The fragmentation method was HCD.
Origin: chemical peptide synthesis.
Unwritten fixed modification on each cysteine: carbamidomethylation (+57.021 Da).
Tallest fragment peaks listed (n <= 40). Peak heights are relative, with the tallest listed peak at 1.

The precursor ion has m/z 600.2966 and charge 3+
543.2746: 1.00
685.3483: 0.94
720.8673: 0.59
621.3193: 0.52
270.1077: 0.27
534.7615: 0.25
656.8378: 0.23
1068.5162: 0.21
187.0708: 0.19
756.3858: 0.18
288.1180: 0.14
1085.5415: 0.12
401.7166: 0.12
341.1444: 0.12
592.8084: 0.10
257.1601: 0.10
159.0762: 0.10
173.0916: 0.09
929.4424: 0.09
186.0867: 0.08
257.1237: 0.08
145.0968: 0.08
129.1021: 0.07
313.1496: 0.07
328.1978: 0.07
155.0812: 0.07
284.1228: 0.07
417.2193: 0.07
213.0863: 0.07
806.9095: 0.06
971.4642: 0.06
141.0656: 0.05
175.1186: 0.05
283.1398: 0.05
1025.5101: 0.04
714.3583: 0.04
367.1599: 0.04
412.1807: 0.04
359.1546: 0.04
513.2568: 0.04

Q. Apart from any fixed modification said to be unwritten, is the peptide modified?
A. None.

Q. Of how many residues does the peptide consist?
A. 21 residues in total.

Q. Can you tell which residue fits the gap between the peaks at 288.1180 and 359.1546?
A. The residue matching the gap of 71.0366 is alanine (A), residue mass 71.0371.

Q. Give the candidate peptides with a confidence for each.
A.
#1 GETAAGAGVPGEATGRGAGGR [99%]

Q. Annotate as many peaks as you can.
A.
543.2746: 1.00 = y12(2+)
685.3483: 0.94 = y16(2+)
720.8673: 0.59 = y17(2+)
621.3193: 0.52 = y14(2+)
270.1077: 0.27 = b3-H2O
534.7615: 0.25 = y12-NH3(2+)
656.8378: 0.23 = y15(2+)
1068.5162: 0.21 = ?
187.0708: 0.19 = b2
756.3858: 0.18 = y18(2+)
288.1180: 0.14 = b3
1085.5415: 0.12 = y12
401.7166: 0.12 = y9(2+)
341.1444: 0.12 = b4-H2O
592.8084: 0.10 = y13(2+)
257.1601: 0.10 = ?
159.0762: 0.10 = a2
173.0916: 0.09 = internal TA
929.4424: 0.09 = ?
186.0867: 0.08 = internal GAG
257.1237: 0.08 = internal AGAG
145.0968: 0.08 = internal TA-CO
129.1021: 0.07 = ?
313.1496: 0.07 = ?
328.1978: 0.07 = ?
155.0812: 0.07 = internal PG
284.1228: 0.07 = internal PGE
417.2193: 0.07 = y5
213.0863: 0.07 = ?
806.9095: 0.06 = y19(2+)
971.4642: 0.06 = y11-NH3
141.0656: 0.05 = ?
175.1186: 0.05 = y1
283.1398: 0.05 = ?
1025.5101: 0.04 = ?
714.3583: 0.04 = y8-NH3
367.1599: 0.04 = ?
412.1807: 0.04 = b5-H2O
359.1546: 0.04 = b4
513.2568: 0.04 = ?

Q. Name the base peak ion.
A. Ion y12(2+) is the peak at m/z 543.2746: the last 12 residues (PGEATGRGAGGR), charge 2+.

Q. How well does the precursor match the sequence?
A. Using the theoretical m/z of 600.2979, one obtains an error of -2.1 ppm.